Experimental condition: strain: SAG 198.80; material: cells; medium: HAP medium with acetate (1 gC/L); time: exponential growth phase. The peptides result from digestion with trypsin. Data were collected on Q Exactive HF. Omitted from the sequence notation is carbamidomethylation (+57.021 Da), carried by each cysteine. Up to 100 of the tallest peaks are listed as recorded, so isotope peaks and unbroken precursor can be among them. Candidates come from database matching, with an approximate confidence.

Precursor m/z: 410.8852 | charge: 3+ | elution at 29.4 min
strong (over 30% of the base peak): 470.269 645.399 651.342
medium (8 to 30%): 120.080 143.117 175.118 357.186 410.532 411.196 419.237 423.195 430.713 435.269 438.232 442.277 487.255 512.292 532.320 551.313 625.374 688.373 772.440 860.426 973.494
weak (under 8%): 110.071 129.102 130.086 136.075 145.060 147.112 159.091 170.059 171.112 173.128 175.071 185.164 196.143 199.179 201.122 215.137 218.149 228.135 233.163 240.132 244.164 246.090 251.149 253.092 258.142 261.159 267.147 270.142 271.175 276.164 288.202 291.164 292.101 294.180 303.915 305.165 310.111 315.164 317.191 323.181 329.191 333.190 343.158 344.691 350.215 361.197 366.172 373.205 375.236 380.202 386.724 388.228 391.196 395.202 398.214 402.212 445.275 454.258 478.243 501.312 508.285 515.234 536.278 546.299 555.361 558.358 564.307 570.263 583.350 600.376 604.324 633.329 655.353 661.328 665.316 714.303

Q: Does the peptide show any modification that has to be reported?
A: No, none.

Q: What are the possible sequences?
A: SGLLGDHLFGSK - almost certain, 99%

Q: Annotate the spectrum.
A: y_1 at 147.11, y_3 at 291.16, y_4 at 438.23, y_5 at 551.31, y_5²⁺ at 276.16, y_6 at 688.37, y_6²⁺ at 344.69, y_8 at 860.43, y_8²⁺ at 430.71, y_9 at 973.49, y_9²⁺ at 487.26, b_2 at 145.06, b_3 at 258.14, y_1-H2O at 129.10, y_1-NH3 at 130.09, b_3-H2O at 240.13, int(GDH) at 310.11, int(DHL) at 366.17, int(HLF) at 398.21, int(LGDH) at 423.20, Imm-H at 110.07, Imm-F at 120.08
Likely co-fragmented peptide: RAELLSIINAK (3+), giving y_2 at 218.15, b_3 at 357.19, y_4 at 445.28, b_4 at 470.27, y_5 at 558.36, b_5 at 583.35